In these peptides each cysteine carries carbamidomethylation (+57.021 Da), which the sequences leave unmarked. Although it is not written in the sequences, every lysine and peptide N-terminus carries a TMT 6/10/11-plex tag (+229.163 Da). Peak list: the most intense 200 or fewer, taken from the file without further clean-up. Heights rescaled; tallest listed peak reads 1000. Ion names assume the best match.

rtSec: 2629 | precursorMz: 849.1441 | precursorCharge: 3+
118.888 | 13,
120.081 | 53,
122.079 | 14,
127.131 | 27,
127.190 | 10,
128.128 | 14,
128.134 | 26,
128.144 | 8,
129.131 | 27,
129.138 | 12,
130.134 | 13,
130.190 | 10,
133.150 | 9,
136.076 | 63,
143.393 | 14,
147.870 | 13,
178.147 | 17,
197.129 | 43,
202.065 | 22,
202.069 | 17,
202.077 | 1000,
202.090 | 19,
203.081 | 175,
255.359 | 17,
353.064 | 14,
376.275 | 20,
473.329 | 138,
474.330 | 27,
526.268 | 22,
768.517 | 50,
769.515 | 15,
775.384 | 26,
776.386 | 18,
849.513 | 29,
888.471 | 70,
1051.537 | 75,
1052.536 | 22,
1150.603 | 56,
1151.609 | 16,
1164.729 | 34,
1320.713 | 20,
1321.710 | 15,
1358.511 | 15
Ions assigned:
376.275 y1
473.329 y2
768.517 y5
775.384 b5
888.471 b6
1051.537 b7
1150.603 b8
1320.713 b10
120.081 F immonium
136.076 Y immonium
127.131 reporter
128.128 reporter
128.134 reporter
129.131 reporter
129.138 reporter
130.134 reporter
474.330 y2+i
769.515 y5+i
776.386 b5+i
1052.536 b7+i
1151.609 b8+i
1321.710 b10+i
Leading candidate: LMDEGIYVIGFFYPVVPK (confidence 0.90)
Mods: only the fixed ones
Chemical formula: C119[13C]8H191N21[15N]2O29S
Mass error: -0.1 ppm
Share of listed intensity explained: 35%
Bond coverage: 8 of 17
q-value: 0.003
Neutral mass: 2544.410 Da
Stretches of unproven order: L1-G5, I9-G10, F11-Y13, P14-V16

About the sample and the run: The sample was prepared from Chryseobacterium sp. P567. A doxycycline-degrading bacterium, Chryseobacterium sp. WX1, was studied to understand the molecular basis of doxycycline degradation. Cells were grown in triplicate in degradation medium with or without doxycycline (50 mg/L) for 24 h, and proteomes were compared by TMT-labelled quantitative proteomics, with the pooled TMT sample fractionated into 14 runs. Sample conditions: strain: WX1; material: cells; time: 24 h; medium: doxycycline degradation medium. Protease used: trypsin. Fragment spectra were generated by HCD and measured on Orbitrap Exploris 480.